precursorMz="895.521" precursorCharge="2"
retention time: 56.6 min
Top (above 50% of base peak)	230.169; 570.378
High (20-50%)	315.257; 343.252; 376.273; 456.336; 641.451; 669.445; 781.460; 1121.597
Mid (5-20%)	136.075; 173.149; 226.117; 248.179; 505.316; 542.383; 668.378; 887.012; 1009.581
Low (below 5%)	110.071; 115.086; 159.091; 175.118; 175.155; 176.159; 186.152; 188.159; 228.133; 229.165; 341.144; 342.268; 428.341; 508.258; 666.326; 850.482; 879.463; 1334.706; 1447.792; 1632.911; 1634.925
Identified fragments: 230.169 cleaved tag, 570.378 b3+, 343.252 b1+, 781.460 y4+, 376.273 y1+, 669.445 b4+, 1121.597 y7+, 456.336 b2+, 315.257 a1+, 641.451 a4+, 668.378 y3+, 505.316 y2+, 542.383 a3+, 1009.581 b7+, 226.117 internal PQ, 136.075 imm Y, 887.012 precursor-NH3++, 228.133 internal LN, 341.144 internal PQD, 428.341 a2+, 1447.792 y10+, 879.463 y5-NH3+, 1334.706 y9+
ID: [+229.1629]-ILNVPQDLYEK[+229.1629]
Assignment confidence: confident, 99%
Not ruled out: n/a
Chemical formula: C77[13C]8H138N16[15N]2O23
Explained intensity: 89%
Bonds covered: 8 of 10
Organism: Mus musculus
Precursor neutral mass: 1789.027 Da

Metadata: The sample is from Mus musculus. Experimental condition: material: CD4+ T cell blasts; extract: streptavidin affinity purification; mixed: p110δ-AviTag vs control pull-down, unstimulated vs TCR-stimulated. Protein digestion was performed with trypsin. Peptides were fragmented with HCD and the spectra were recorded on Q Exactive Plus.